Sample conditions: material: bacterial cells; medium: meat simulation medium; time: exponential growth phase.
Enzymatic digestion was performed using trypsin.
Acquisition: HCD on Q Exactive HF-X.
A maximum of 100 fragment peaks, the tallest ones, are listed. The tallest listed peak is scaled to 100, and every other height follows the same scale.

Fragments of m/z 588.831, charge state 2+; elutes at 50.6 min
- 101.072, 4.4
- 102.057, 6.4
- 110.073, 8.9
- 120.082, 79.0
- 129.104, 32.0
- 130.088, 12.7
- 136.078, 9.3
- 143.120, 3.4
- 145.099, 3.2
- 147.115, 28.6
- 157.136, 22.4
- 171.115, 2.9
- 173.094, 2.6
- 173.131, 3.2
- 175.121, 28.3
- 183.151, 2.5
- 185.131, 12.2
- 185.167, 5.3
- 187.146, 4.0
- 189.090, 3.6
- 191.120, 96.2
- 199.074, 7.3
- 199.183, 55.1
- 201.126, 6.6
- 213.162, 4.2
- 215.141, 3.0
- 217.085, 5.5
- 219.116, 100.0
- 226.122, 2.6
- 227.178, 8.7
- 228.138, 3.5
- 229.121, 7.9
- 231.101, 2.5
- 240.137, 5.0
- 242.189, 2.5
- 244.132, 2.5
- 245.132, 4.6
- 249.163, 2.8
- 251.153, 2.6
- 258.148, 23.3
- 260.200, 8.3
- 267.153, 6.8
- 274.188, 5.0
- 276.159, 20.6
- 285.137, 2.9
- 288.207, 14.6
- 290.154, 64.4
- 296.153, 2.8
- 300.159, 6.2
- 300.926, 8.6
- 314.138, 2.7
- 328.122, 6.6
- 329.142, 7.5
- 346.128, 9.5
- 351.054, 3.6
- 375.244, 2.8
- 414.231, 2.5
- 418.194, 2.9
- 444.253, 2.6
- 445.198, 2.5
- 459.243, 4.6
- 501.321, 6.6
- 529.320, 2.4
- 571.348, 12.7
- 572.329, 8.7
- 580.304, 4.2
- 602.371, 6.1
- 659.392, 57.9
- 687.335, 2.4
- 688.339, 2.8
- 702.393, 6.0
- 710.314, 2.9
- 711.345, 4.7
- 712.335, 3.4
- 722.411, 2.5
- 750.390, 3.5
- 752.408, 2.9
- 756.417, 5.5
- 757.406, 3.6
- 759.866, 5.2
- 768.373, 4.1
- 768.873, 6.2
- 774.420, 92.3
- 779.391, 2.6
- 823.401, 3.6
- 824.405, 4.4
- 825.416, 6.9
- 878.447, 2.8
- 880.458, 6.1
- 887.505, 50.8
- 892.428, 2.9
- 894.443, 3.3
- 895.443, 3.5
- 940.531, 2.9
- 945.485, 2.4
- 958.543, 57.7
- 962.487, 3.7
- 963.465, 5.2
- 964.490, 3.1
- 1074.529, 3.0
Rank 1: AFALN[+0.9840]GTNLVR
Confidence in the match: 99%
Other contenders: none close
Molecular formula: C52H85N15O16
Theoretical neutral mass: 1175.6299 Da
Matched intensity: 59%
Cleavages seen: 8 of 10
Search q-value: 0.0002
Annotated peaks: {"b2": 219.116, "a2": 191.120, "y7": 774.420, "F immonium": 120.082, "b3": 290.154, "y6": 659.392, "y9": 958.543, "y8": 887.505, "y1": 175.121, "internal-AL-CO": 157.136, "internal-AL": 185.131, "internal-LN[+0.9840]": 229.121, "internal-LN[+0.9840]-CO": 201.126, "y4": 501.321, "internal-ALN[+0.9840]": 300.159, "y5": 602.371, "internal-LV-CO": 185.167, "y2": 274.188, "internal-LV": 213.162, "internal-NL": 228.138, "y9-H2O": 940.531, "y8 2+": 444.253}